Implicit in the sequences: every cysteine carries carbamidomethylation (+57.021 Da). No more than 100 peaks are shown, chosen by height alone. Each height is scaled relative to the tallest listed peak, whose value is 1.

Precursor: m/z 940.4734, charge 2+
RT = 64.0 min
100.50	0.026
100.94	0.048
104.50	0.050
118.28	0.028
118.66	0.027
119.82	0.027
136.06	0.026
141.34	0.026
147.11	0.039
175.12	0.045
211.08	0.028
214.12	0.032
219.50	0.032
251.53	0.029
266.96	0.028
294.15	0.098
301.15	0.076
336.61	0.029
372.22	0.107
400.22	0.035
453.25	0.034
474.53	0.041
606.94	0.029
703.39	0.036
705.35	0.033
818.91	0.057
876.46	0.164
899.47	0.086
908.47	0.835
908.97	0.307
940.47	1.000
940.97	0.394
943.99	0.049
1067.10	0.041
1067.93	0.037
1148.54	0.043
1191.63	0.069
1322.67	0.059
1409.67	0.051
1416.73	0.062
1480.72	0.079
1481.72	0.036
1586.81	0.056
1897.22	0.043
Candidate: SGVGVASMGVM[Oxidation]RPELVM[Oxidation]K
Estimated confidence: highly likely, 95%
Close rivals: -
Mods: oxidation on M11 and oxidation on M17
Molecular formula: C78H138N22O25S3
Theoretical neutral mass: 1878.9366 Da
Error: -2.3 ppm
Cleavages seen: 9 of 17
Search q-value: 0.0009
Residues the ladder does not order: S1-V3, G9-R12, P13-V16
Fragment annotation:
parent++ 940.47
parent-CH4SO++ 908.47
parent++ isotope 940.97
parent-CH4SO++ isotope 908.97
a5 372.22
y2 294.15
y13 1480.72
b4 301.15
y10 1191.63
y13-CH4SO 1416.73
y11 1322.67
y15++ 818.91
b16 1586.81
y12 1409.67
b12 1148.54
y1 147.11
y13 isotope 1481.72
b5 400.22
b6-H2O 453.25
y12++ 705.35
int(GVG) 214.12

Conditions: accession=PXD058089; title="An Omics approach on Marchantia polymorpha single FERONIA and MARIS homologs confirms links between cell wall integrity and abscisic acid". Biological source: Marchantia polymorpha. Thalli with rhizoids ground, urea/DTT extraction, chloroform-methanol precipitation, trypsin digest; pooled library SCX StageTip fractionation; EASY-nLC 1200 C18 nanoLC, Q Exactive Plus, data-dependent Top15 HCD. Sample details: run type: fraction series; material: thallus with rhizoids; pooled conditions: Tak-1, Tak-2, Mpfer-1, Mpmri-1; extract: strong cation exchange fractionation; fraction: SCX fraction 8. Digestion of the proteins employed trypsin. Measured on Q Exactive Plus (HCD).